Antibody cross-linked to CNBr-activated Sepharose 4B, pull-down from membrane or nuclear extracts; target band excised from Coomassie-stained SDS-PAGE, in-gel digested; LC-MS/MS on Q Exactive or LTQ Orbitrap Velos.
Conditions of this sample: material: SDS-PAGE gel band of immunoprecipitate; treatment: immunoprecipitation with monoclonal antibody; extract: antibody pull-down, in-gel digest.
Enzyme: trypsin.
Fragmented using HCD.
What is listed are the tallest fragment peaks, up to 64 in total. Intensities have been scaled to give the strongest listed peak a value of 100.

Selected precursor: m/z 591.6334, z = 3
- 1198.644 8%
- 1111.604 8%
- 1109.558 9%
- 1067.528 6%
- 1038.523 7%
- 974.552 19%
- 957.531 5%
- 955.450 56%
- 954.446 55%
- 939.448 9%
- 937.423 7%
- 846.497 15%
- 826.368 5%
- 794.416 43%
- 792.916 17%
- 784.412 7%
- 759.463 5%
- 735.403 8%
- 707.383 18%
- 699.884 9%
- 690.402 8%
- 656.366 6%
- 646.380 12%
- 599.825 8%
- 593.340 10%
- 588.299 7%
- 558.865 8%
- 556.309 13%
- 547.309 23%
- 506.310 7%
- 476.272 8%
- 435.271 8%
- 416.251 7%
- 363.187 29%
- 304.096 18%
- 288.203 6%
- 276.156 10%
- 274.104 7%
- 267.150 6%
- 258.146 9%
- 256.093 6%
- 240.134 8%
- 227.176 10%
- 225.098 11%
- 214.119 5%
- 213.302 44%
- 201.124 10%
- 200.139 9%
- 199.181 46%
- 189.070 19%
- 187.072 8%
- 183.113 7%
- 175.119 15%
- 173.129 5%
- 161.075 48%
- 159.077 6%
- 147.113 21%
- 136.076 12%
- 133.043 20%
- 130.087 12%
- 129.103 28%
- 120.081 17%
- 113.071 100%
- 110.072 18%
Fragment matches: y1 +K at 147.11, y2 +E at 276.16, y3 +S at 363.19, y4 +L at 476.27, y5 +A at 547.31, y6 +V at 646.38, y7 +L at 759.46, y8 +S at 846.50, y9 +Q at 974.55, y10 +H at 1111.60, y10(2+) at 556.31, y11 +S at 1198.64, y11(2+) at 599.83, y12(2+) +L at 656.37, y13(2+) +S at 699.88, y14(2+) +A at 735.40, y15(2+) +D at 792.92, b2 +GM at 189.07, b3 +D at 304.10, y1-H2O at 129.10, y1-NH3 at 130.09, y2-H2O at 258.15, y9-NH3 at 957.53, a2 at 161.08, internal-DAS-H2O at 256.09, internal-DAS at 274.10, H immonium at 110.07
Candidate peptides:
1) GMDASLSHQSLVALSEK, 0.99
Modified residues: none
Formula: C74H125N21O27S
Precursor mass error: +0.5 ppm
Bond coverage: 15 of 16
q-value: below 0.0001
Protein: HAUS augmin-like complex subunit 1 (HAUS1, Q96CS2)
Protein's organism: Homo sapiens
Precursor neutral mass: 1771.878 Da
Order not fixed by the main ion series: G1-M2